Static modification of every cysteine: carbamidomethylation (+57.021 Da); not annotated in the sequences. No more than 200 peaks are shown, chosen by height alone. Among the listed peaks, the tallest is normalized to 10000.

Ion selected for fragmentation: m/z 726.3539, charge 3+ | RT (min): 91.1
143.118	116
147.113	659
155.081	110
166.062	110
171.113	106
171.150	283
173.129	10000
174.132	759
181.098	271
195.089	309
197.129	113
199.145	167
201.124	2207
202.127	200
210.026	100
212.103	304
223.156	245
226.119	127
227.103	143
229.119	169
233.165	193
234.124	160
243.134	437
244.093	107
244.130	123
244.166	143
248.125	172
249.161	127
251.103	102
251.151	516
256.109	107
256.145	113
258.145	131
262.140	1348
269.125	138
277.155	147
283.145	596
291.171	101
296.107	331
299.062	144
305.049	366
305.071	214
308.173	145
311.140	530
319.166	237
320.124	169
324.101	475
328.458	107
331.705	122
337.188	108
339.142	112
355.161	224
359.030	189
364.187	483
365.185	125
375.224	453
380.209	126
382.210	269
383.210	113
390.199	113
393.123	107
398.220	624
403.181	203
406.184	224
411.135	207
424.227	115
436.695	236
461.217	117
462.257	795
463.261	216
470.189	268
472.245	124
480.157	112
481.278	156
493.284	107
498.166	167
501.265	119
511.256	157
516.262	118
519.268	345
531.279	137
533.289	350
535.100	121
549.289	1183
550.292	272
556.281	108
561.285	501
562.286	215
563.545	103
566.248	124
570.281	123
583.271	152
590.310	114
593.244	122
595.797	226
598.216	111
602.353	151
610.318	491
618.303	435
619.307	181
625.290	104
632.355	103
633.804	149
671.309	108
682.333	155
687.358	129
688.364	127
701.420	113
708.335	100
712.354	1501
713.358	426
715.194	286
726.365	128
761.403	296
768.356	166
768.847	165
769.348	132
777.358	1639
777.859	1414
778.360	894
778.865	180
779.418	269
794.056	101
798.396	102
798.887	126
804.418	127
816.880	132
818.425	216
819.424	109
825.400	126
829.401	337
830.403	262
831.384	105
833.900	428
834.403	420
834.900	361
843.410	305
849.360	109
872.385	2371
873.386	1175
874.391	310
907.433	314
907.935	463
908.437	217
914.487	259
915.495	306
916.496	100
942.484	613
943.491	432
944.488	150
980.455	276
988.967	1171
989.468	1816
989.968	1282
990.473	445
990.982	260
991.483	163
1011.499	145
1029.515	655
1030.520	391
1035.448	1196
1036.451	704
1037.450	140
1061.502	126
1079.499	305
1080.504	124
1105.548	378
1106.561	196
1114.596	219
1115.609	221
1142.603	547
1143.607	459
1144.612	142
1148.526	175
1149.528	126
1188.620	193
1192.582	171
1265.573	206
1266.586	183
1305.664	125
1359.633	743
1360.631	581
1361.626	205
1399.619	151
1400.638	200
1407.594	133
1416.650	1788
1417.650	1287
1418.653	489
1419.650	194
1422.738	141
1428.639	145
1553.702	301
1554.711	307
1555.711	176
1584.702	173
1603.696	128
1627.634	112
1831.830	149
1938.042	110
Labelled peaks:
147.113  y1 +K
262.140  y2 +D
375.224  y3 +I
462.257  y4 +S
549.289  y5 +S
712.354  y6 +Y
872.385  y7 +C
436.695  y7²⁺
1035.448  y8 +Y
1148.526  y9 +L
1359.633  y11 +PN
1416.650  y12 +G
1553.702  y13 +H
777.358  y13²⁺
833.900  y14²⁺ +I
907.433  y15²⁺ +F
988.967  y16²⁺ +Y
201.124  b2 +SL
364.187  b3 +Y
511.256  b4 +F
761.403  b6 +IH
818.425  b7 +G
1029.515  b9 +PN
1142.603  b10 +L
1305.664  b11 +Y
244.130  y2-H2O
531.279  y5-H2O
671.309  y11-H2O²⁺
1399.619  y12-NH3
768.356  y13-H2O²⁺
768.847  y13-NH3²⁺
980.455  y16-NH3²⁺
1011.499  b9-H2O
173.129  a2
155.081  internal-GP
195.089  internal-HG
212.103  internal-PN
223.156  internal-IH-CO
229.119  internal-ID
249.161  internal-LY-CO
251.103  internal-YS
251.151  internal-IH
269.125  internal-GPN
277.155  internal-LY
283.145  internal-YF-CO
296.107  internal-YC-CO
308.173  internal-IHG
311.140  internal-YF
324.101  internal-YC
382.210  internal-GPNL
393.123  internal-CYS-H2O
398.220  internal-FIH
403.181  internal-SSID
406.184  internal-HGPN
411.135  internal-CYS
424.227  internal-LYF
498.166  internal-CYSS
561.285  internal-YFIH
174.132  a2 isotope
202.127  b2 isotope
383.210  internal-GPNL isotope
463.261  y4 isotope
550.292  y5 isotope
562.286  internal-YFIH isotope
713.358  y6 isotope
769.348  y13-NH3²⁺ isotope
777.859  y13²⁺ isotope
778.360  y13²⁺ 2nd isotope
778.865  y13²⁺ 3rd isotope
819.424  b7 isotope
834.403  y14²⁺ isotope
834.900  y14²⁺ 2nd isotope
873.386  y7 isotope
874.391  y7 2nd isotope
907.935  y15²⁺ isotope
908.437  y15²⁺ 2nd isotope
989.468  y16²⁺ isotope
989.968  y16²⁺ 2nd isotope
990.473  y16²⁺ 3rd isotope
1030.520  b9 isotope
1036.451  y8 isotope
1037.450  y8 2nd isotope
1143.607  b10 isotope
1144.612  b10 2nd isotope
1149.528  y9 isotope
1360.631  y11 isotope
1361.626  y11 2nd isotope
1417.650  y12 isotope
1418.653  y12 2nd isotope
1419.650  y12 3rd isotope
1554.711  y13 isotope
1555.711  y13 2nd isotope
Proposed peptides:
#1 SLYFIHGPNLYCYSSIDK - almost certain
Formula: C101H145N23O29S
Precursor mass error: +4.6 ppm
Intensity explained: 74%
Bonds covered: 15 of 17
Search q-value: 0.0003
Organism: Mus musculus
Precursor neutral mass: 2176.040 Da
Order not shown by the fragments: S1-L2, P8-N9

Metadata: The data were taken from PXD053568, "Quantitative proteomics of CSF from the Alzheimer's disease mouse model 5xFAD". Taxonomy: Mus musculus. The study tests how amyloid pathology in the 5xFAD Alzheimer's disease mouse model changes the cerebrospinal fluid proteome, using an improved CSF collection method. CSF from 7-month-old 5xFAD mice and wild-type littermates (n = 5 each) was analysed by label-free LC-MS/MS with both data-dependent and data-independent acquisition. 5 µL CSF digested with LysC/trypsin in ammonium bicarbonate with deoxycholate, reduced and alkylated, STAGE-tip C18 desalting; EASY-nLC 1000, 120 min gradient, Q Exactive HF, DDA and DIA; label-free quantification. Digestion of the proteins employed trypsin. For these measurements the instrument was Q Exactive HF and fragmentation was done by HCD.